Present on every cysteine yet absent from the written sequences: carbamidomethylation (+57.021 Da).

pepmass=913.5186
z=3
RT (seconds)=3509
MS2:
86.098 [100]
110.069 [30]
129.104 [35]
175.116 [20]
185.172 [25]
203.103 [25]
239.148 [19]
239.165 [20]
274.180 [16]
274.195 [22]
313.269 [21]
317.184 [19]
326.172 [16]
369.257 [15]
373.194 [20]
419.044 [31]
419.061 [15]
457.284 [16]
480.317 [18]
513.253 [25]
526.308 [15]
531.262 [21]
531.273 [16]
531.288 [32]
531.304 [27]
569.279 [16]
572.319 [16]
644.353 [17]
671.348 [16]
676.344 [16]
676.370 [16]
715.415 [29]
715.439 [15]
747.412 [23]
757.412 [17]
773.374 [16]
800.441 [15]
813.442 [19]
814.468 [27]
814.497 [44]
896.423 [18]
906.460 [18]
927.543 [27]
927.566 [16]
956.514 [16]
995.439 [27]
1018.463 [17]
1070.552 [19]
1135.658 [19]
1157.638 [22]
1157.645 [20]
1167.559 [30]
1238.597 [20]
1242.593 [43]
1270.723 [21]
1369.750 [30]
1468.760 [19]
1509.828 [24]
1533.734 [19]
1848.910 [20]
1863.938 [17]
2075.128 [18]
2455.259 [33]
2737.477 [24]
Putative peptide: ITGSLHM[+15.9949]TVQTAVLIETLVALGAEVR
Confidence: 0.85
PTMs: oxidation on M7; Chemical formula: C120H208N32O38S; Theoretical neutral mass: 2737.5048 Da; Intensity explained: 29%; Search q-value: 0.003; From protein: Adenosylhomocysteinase (ahcY, A0ABM9H7V4); Protein positions: 53-78; Residues whose order the peaks leave open: I1-L14, E16-T17, A20-L21, G22-E24
Interpreted peaks: 175.116: y1; 274.180: y2; 531.288: y5; 715.415: y7; 814.468: y8; 927.566: y9; 1157.645: y11; 1270.723: y12; 1468.760: b14; 906.460: b17++; 1167.559: b11-H2O; 1238.597: b12-H2O; 1369.750: precursor++; 86.098: imm(L/I); 110.069: imm(H)

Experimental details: Origin (species): Streptomyces globisporus. Recorded for this sample: material: mycelium; setting: rhizosphere isolate of wild medicinal plants; medium: ISP-4 broth; time: 3 days growth; extract: intracellular proteins, tryptic digest. Cleaved with trypsin. The experiment used TripleTOF 5600 as its mass spectrometer.